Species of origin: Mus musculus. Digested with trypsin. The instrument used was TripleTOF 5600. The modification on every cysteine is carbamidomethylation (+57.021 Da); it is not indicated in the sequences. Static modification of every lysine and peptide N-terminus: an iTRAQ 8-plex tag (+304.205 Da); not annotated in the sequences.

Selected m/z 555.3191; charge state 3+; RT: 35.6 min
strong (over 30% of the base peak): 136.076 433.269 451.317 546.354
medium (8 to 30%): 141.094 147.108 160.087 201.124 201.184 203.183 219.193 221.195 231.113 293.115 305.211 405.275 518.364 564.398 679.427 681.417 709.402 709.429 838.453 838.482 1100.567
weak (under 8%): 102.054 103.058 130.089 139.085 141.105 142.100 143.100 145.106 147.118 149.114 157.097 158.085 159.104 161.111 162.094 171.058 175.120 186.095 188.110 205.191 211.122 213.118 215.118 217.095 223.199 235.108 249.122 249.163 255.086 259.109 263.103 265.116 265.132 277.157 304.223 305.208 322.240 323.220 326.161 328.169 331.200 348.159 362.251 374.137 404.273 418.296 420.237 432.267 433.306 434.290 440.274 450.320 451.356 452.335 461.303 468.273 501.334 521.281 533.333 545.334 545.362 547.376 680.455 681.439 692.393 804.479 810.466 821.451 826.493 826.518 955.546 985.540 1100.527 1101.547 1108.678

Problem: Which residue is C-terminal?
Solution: Lysine (K).

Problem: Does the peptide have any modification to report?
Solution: No, there is none to report.

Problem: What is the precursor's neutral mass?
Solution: The neutral mass is 1662.935 Da, from (m/z − 1.00728) × 3.

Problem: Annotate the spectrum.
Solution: Imm-E 102.054, Imm-Y 136.076, int FD-CO 235.108, int FD 263.103, intact tag 305.211, a1+ 405.275, b1+ 433.269, y1-H2O+ 433.306, y1-NH3+ 434.290, y1+ 451.317, a2+ 518.364, b2+ 546.354, y2-NH3+ 547.376, y2+ 564.398, y3+ 679.427, a3+ 681.417, b3-NH3+ 692.393, b3+ 709.429, a4+ 810.466, y4+ 826.493, b4+ 838.453, y5+ 955.546, b5+ 985.540, b6+ 1100.567

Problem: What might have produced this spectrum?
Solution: QLYEFDIK
ID confidence: 99%